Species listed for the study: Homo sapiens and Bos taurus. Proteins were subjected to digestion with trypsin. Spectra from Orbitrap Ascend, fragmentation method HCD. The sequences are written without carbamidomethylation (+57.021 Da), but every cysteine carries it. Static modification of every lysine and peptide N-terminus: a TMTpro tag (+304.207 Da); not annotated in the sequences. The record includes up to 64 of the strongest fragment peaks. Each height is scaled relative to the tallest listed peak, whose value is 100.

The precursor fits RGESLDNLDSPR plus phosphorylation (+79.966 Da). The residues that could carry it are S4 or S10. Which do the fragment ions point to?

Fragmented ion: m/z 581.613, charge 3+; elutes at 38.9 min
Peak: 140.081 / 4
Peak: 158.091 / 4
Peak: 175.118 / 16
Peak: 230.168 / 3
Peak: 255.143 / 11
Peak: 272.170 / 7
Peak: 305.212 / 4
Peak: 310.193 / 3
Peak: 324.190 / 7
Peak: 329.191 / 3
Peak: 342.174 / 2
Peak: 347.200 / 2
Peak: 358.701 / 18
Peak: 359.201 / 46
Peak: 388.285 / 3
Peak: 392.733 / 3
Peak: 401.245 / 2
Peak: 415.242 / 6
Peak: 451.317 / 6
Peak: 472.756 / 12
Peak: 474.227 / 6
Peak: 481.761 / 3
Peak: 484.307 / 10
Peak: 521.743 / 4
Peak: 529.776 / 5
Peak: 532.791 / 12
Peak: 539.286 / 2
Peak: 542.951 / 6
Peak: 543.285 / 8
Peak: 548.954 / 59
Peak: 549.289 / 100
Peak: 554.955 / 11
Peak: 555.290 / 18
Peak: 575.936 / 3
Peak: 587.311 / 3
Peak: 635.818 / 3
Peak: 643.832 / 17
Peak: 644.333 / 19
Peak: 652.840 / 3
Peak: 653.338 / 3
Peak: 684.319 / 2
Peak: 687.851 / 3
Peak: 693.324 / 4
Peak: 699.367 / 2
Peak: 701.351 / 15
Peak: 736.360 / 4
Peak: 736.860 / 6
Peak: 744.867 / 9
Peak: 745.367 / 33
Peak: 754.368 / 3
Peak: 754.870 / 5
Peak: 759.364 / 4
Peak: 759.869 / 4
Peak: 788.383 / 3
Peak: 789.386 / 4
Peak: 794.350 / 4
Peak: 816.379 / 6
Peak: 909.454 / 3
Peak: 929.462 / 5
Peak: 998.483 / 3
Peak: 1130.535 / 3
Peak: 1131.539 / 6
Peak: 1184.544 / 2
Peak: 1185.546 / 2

S4 is the modified position, so the peptide reads RGES(ph)LDNLDSPR. The ions y4+ at 474.227, y6+ at 701.351 and y7+ at 816.379 fit S4 and not S10.

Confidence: 99%
Annotated peaks:
* 175.118 = y1+
* 272.170 = y2+
* 359.201 = y3+
* 474.227 = y4+
* 587.311 = y5+
* 701.351 = y6+
* 816.379 = y7+
* 929.462 = y8+
* 324.190 = b3++
* 521.743 = b6++
* 158.091 = y1-NH3+
* 255.143 = y2-NH3+
* 342.174 = y3-NH3+
* 998.483 = y9-H3PO4+
* 1184.544 = y11-H3PO4+
* 358.701 = b4-H3PO4++
* 415.242 = b5-H3PO4++
* 472.756 = b6-H3PO4++
* 529.776 = b7-H3PO4++
* 643.832 = b9-H3PO4++
* 548.954 = precursor-H3PO4+++
* 575.936 = precursor-NH3+++
* 305.212 = cleaved tag
* 549.289 = precursor-H3PO4+++ M+1
* 644.333 = b9-H3PO4++ M+1
* 1185.546 = y11-H3PO4+ M+1